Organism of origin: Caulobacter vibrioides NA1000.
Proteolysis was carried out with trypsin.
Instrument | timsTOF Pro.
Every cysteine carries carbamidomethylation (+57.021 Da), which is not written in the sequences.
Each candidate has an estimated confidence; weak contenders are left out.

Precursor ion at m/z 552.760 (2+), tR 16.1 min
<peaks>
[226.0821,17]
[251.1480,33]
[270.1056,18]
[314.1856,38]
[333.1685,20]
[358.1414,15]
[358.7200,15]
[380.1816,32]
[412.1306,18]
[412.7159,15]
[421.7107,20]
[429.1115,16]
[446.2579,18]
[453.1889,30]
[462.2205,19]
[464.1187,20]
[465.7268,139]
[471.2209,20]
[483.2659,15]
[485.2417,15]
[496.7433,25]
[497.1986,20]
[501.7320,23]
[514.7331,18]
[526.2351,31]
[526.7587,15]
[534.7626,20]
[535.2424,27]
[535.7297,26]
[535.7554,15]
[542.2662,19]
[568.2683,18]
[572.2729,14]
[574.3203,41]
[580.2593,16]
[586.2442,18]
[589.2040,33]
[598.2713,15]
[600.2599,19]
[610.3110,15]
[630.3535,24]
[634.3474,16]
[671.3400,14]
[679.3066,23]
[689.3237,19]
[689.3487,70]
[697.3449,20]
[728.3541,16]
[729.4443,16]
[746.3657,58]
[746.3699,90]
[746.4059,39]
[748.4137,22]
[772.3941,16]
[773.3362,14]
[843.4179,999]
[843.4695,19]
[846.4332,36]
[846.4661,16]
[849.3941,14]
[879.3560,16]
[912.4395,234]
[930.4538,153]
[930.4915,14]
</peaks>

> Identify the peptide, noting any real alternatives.
SSSPGDAGLGEK 99%

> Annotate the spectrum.
446.2579 = y4 | 465.7268 = y10^2 | 574.3203 = y6 | 671.3400 = y7-H2O | 689.3487 = y7 | 728.3541 = y8-H2O | 746.3699 = y8 | 843.4179 = y9 | 912.4395 = y10-H2O | 930.4538 = y10

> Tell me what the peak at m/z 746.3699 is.
The ion observed at m/z 746.3699 is y8. It represents the last 8 residues (GDAGLGEK), charge 1+.